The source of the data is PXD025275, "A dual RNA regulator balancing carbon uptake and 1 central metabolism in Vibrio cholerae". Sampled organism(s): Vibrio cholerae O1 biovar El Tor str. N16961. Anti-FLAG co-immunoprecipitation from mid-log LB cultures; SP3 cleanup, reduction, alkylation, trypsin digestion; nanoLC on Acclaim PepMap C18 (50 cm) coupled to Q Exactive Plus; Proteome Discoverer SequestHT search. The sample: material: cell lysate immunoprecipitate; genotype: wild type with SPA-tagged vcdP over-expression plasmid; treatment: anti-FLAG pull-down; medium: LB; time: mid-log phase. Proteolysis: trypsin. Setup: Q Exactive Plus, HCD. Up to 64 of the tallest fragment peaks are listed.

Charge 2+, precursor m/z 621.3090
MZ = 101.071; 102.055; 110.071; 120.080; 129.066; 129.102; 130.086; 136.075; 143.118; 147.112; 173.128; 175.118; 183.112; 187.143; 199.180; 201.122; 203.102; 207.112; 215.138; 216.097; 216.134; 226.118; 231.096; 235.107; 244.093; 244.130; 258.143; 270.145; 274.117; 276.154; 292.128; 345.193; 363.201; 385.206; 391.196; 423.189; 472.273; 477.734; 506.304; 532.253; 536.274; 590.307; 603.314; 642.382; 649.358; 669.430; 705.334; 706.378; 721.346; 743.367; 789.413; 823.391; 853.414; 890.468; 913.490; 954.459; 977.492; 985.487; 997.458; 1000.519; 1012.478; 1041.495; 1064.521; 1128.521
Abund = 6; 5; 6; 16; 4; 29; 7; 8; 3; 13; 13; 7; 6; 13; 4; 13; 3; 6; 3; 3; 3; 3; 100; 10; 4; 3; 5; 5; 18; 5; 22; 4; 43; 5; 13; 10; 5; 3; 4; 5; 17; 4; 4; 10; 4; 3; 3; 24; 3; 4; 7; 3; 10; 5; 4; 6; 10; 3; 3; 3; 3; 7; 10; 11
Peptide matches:
1) ISSTM(ox)GILM(ox)EK (prob. 0.99)
PTMs: oxidation on M5 and oxidation on M9
Molecular formula: C51H92N12O19S2
Precursor mass error: -0.7 ppm
Explained intensity: 40%
Bond coverage: 10 of 10
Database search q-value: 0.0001
Protein: Replicative DNA helicase (VC_0371, Q9KUY7)
Residues: 294-304
Precursor neutral mass: 1240.603 Da
Order not fixed by the main ion series: none
Fragment annotation:
- 102.055: imm. E
- 129.102: y1-H2O
- 130.086: y1-NH3
- 147.112: y1
- 173.128: a2
- 183.112: b2-H2O
- 201.122: b2
- 258.143: y2-H2O
- 270.145: b3-H2O
- 276.154: y2
- 423.189: y3
- 472.273: y4-CH4SO
- 477.734: y8++
- 536.274: y4
- 642.382: y6-CH4SO
- 649.358: y5
- 706.378: y6
- 789.413: y7-CH4SO
- 853.414: y7
- 890.468: y8-CH4SO
- 954.459: y8
- 977.492: y9-CH4SO
- 1041.495: y9
- 1064.521: y10-CH4SO
- 1128.521: y10